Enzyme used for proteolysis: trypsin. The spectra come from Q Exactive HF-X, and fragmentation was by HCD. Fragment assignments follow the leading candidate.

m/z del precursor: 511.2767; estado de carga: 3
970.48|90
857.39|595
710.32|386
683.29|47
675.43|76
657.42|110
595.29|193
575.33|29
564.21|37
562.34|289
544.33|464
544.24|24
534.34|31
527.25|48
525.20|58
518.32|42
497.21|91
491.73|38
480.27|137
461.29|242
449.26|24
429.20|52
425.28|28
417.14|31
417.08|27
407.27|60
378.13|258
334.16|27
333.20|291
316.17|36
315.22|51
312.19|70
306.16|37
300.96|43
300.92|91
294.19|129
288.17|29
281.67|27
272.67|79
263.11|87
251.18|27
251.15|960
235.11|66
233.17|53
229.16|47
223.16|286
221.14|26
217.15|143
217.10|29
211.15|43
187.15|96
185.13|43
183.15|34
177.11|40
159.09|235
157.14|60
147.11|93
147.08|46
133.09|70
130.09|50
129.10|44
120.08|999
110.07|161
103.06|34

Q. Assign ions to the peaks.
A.
147.11	y1 +K
333.20	y2 +W
480.27	y3 +F
595.29	y4 +D
710.32	y5 +D
857.39	y6 +F
429.20	y6 2+
970.48	y7 +I
251.15	b2 +HL
461.29	b4 +PI
562.34	b5 +T
281.67	b5 2+
675.43	b6 +I
129.10	y1-H2O
130.09	y1-NH3
316.17	y2-NH3
544.33	b5-H2O
272.67	b5-H2O 2+
657.42	b6-H2O
223.16	a2
534.34	a5
183.15	int(LP-CO)
211.15	int(LP)
235.11	int(FD-CO)
263.11	int(FD)
294.19	int(PIT-H2O)
306.16	int(FW-CO)
312.19	int(PIT)
334.16	int(FW)
378.13	int(FDD)
425.28	int(LPIT)
525.20	int(FDDF)
564.21	int(DDFW)
110.07	immonium H
120.08	immonium F
159.09	immonium W

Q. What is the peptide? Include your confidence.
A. HLPITIFDDFWK
Confidence in the match: confident, 99%
Other candidates: -